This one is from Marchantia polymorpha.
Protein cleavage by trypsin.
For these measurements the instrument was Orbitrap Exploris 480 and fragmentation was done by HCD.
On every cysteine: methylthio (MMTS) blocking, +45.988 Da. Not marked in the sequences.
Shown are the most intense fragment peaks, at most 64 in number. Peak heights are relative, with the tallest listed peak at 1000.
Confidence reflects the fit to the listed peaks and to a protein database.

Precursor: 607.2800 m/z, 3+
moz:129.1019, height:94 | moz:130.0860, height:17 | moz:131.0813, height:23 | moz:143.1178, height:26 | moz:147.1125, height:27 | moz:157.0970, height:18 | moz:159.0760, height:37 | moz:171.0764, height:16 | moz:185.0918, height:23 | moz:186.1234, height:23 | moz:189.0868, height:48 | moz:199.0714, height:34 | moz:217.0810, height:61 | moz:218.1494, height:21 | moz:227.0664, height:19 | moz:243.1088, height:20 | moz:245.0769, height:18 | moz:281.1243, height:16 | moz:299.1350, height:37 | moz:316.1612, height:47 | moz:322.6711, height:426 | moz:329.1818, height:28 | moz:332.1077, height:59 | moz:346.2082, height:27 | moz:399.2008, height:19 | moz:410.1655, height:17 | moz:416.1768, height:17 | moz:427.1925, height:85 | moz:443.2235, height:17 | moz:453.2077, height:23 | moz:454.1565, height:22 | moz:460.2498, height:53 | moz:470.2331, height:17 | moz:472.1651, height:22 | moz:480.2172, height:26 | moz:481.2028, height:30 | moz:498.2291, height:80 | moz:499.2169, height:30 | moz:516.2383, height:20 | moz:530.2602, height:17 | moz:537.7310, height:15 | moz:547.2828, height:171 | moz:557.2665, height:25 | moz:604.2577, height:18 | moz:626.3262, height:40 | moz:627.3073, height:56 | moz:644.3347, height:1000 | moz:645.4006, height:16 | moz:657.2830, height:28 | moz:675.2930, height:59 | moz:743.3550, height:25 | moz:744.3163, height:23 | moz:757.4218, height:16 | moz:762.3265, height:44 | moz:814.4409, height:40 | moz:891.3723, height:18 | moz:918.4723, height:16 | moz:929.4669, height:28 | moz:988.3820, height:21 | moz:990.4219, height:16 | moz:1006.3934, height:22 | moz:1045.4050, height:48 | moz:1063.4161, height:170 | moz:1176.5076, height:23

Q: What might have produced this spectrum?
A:
  GKDDTSASEDGLPSNQAK	0.99

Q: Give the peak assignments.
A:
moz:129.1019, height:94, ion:y1-H2O | moz:130.0860, height:17, ion:y1-NH3 | moz:131.0813, height:23, ion:int SA-CO | moz:143.1178, height:26, ion:unknown | moz:147.1125, height:27, ion:y1 | moz:157.0970, height:18, ion:int PS-CO | moz:159.0760, height:37, ion:int SA | moz:171.0764, height:16, ion:int TS-H2O | moz:185.0918, height:23, ion:int PS | moz:186.1234, height:23, ion:b2 | moz:189.0868, height:48, ion:int TS | moz:199.0714, height:34, ion:int DT-H2O | moz:217.0810, height:61, ion:int DT | moz:218.1494, height:21, ion:y2 | moz:227.0664, height:19, ion:int ED-H2O | moz:243.1088, height:20, ion:int NQ | moz:245.0769, height:18, ion:int ED | moz:281.1243, height:16, ion:int PSN-H2O | moz:299.1350, height:37, ion:int PSN | moz:316.1612, height:47, ion:unknown | moz:322.6711, height:426, ion:y6(2+) | moz:329.1818, height:28, ion:y3-NH3 | moz:332.1077, height:59, ion:int DDT | moz:346.2082, height:27, ion:y3 | moz:399.2008, height:19, ion:unknown | moz:410.1655, height:17, ion:unknown | moz:416.1768, height:17, ion:b4 | moz:427.1925, height:85, ion:int PSNQ | moz:443.2235, height:17, ion:y4-NH3 | moz:453.2077, height:23, ion:unknown | moz:454.1565, height:22, ion:unknown | moz:460.2498, height:53, ion:y4 | moz:470.2331, height:17, ion:unknown | moz:472.1651, height:22, ion:unknown | moz:480.2172, height:26, ion:unknown | moz:481.2028, height:30, ion:unknown | moz:498.2291, height:80, ion:int PSNQA | moz:499.2169, height:30, ion:b5-H2O | moz:516.2383, height:20, ion:unknown | moz:530.2602, height:17, ion:y5-NH3 | moz:537.7310, height:15, ion:unknown | moz:547.2828, height:171, ion:y5 | moz:557.2665, height:25, ion:unknown | moz:604.2577, height:18, ion:b6 | moz:626.3262, height:40, ion:y6-H2O | moz:627.3073, height:56, ion:y6-NH3 | moz:644.3347, height:1000, ion:y6 | moz:645.4006, height:16, ion:unknown | moz:657.2830, height:28, ion:b7-H2O | moz:675.2930, height:59, ion:b7 | moz:743.3550, height:25, ion:unknown | moz:744.3163, height:23, ion:b8-H2O | moz:757.4218, height:16, ion:y7 | moz:762.3265, height:44, ion:b8 | moz:814.4409, height:40, ion:y8 | moz:891.3723, height:18, ion:b9 | moz:918.4723, height:16, ion:unknown | moz:929.4669, height:28, ion:y9 | moz:988.3820, height:21, ion:b10-H2O | moz:990.4219, height:16, ion:unknown | moz:1006.3934, height:22, ion:b10 | moz:1045.4050, height:48, ion:b11-H2O | moz:1063.4161, height:170, ion:b11 | moz:1176.5076, height:23, ion:b12

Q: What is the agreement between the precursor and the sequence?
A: Calc. m/z 607.2817, error -2.7 ppm.